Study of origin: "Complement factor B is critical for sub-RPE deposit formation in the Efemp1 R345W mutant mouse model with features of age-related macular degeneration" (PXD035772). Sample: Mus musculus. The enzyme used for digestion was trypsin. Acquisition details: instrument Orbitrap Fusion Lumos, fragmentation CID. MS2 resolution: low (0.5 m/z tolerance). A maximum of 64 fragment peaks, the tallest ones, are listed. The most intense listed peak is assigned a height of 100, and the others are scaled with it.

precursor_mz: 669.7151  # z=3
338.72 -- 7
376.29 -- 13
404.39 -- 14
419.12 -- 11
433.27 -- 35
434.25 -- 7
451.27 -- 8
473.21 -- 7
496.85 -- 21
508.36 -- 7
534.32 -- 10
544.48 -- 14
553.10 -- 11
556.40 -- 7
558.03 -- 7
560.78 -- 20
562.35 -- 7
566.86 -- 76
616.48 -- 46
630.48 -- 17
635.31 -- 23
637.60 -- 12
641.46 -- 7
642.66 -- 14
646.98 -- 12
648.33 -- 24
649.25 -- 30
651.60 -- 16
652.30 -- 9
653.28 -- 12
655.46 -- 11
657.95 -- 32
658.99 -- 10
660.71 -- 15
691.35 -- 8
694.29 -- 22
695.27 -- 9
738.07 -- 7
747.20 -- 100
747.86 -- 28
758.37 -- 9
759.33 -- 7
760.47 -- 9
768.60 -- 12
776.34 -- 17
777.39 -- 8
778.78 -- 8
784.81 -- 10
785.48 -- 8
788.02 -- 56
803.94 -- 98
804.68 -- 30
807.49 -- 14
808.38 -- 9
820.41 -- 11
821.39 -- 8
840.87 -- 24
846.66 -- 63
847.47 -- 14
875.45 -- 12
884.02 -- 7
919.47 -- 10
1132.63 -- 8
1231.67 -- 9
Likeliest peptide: [+229.1629]-GM[+15.9949]LSALTNVVQNTGK[+229.1629] [99%]
Calculated monoisotopic mass: 2006.1236 Da; From protein: Protein Noxp20 (Fam114a1, Q9D281); Protein positions: 208-222; Observed mass: 2006.123 Da
Assigned peaks:
338.72 -- 7 [unknown]
376.29 -- 13 [y1]
404.39 -- 14 [unknown]
419.12 -- 11 [unknown]
433.27 -- 35 [y2]
434.25 -- 7 [unknown]
451.27 -- 8 [b7-H2O^2]
473.21 -- 7 [unknown]
496.85 -- 21 [unknown]
508.36 -- 7 [b8-H2O^2]
534.32 -- 10 [y3]
544.48 -- 14 [unknown]
553.10 -- 11 [unknown]
556.40 -- 7 [unknown]
558.03 -- 7 [b9-H2O^2]
560.78 -- 20 [unknown]
562.35 -- 7 [unknown]
566.86 -- 76 [b9^2]
616.48 -- 46 [b10^2]
630.48 -- 17 [unknown]
635.31 -- 23 [unknown]
637.60 -- 12 [unknown]
641.46 -- 7 [unknown]
642.66 -- 14 [unknown]
646.98 -- 12 [unknown]
648.33 -- 24 [y4]
649.25 -- 30 [unknown]
651.60 -- 16 [unknown]
652.30 -- 9 [y10^2]
653.28 -- 12 [unknown]
655.46 -- 11 [unknown]
657.95 -- 32 [unknown]
658.99 -- 10 [unknown]
660.71 -- 15 [unknown]
691.35 -- 8 [unknown]
694.29 -- 22 [unknown]
695.27 -- 9 [unknown]
738.07 -- 7 [unknown]
747.20 -- 100 [unknown]
747.86 -- 28 [unknown]
758.37 -- 9 [y5-H2O]
759.33 -- 7 [unknown]
760.47 -- 9 [unknown]
768.60 -- 12 [unknown]
776.34 -- 17 [y5]
777.39 -- 8 [y5 isotope]
778.78 -- 8 [unknown]
784.81 -- 10 [unknown]
785.48 -- 8 [unknown]
788.02 -- 56 [unknown]
803.94 -- 98 [unknown]
804.68 -- 30 [unknown]
807.49 -- 14 [b14-H2O^2]
808.38 -- 9 [unknown]
820.41 -- 11 [unknown]
821.39 -- 8 [unknown]
840.87 -- 24 [unknown]
846.66 -- 63 [unknown]
847.47 -- 14 [unknown]
875.45 -- 12 [y6]
884.02 -- 7 [unknown]
919.47 -- 10 [b7]
1132.63 -- 8 [b9]
1231.67 -- 9 [b10]